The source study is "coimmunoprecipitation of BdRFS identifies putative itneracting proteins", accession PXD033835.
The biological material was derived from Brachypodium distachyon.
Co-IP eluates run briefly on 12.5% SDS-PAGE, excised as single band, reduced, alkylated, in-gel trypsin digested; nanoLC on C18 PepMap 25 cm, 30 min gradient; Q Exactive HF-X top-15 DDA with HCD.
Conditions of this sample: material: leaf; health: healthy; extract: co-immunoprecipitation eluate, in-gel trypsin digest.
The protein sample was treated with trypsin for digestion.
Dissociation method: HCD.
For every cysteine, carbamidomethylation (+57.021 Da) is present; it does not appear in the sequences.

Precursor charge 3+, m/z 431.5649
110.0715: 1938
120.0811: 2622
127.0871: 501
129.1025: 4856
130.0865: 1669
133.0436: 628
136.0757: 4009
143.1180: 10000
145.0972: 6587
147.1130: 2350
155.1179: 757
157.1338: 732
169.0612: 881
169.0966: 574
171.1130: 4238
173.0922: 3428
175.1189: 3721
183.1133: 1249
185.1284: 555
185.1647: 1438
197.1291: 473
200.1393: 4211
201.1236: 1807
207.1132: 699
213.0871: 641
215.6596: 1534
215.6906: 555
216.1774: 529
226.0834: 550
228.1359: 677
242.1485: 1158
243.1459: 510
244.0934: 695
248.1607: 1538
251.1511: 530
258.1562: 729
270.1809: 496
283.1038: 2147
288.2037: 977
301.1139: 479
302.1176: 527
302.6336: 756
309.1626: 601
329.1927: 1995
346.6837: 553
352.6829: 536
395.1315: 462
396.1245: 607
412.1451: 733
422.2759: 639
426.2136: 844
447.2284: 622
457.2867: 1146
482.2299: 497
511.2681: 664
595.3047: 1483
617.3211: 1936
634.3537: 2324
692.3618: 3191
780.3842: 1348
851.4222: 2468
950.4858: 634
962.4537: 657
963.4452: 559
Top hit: TAVAVAYCKPGR
Chance of being right: 99%
Calculated monoisotopic mass: 1291.6707 Da
Mass error: +1.7 ppm
Bond coverage: 9 of 11
Source protein: 40S ribosomal protein S16 (LOC100835886, I1INP1)
Residues: 21-32
Organism: Brachypodium distachyon
Order not fixed by the main ion series: T1-A2, P10-G11
Marked peaks: imm C(cam) (133.04); imm Y (136.08); a2 (145.10); b2 (173.09); y1 (175.12); int(AVA) (242.15); int(VAV) (270.18); y5 2+ (309.16); y3 (329.19); y7 2+ (426.21); y4 (457.29); y9 2+ (511.27); y5 (617.32); y6 (780.38); y7 (851.42); y8 (950.49)